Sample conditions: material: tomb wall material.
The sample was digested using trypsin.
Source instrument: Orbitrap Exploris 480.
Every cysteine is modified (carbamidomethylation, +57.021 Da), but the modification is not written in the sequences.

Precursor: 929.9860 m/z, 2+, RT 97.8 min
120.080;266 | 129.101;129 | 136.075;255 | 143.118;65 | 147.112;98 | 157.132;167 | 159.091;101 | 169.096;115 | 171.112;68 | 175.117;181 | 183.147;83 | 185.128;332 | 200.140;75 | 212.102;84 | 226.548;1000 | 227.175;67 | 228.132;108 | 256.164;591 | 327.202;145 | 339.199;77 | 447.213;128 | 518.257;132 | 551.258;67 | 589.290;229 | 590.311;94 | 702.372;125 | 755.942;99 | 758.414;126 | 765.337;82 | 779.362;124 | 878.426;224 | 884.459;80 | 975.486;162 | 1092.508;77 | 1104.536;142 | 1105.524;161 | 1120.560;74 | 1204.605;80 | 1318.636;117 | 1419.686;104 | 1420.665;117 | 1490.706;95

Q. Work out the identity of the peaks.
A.
147.112	y1 +K
447.213	y5
518.257	y6 +A
589.290	y7 +A
702.372	y8 +I
975.486	y10 +SW
1104.536	y11 +E
1318.636	y13 +DV
1419.686	y14 +T
1490.706	y15 +A
185.128	b2 +AL
256.164	b3 +A
884.459	b9
129.101	y1-18
157.132	a2
159.091	Imm-W

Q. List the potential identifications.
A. ALALATDVESWIAAGGGEK 0.99

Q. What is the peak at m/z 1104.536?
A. At m/z 1104.536: y11, corresponding to the last 11 residues (ESWIAAGGGEK), charge 1+.

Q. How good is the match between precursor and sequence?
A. theoretical_mz=929.9809; error=+5.5 ppm.

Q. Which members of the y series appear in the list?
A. y1, y5, y6, y7, y8, y10, y11, y13, y14 and y15.

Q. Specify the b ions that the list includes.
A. b2, b3 and b9.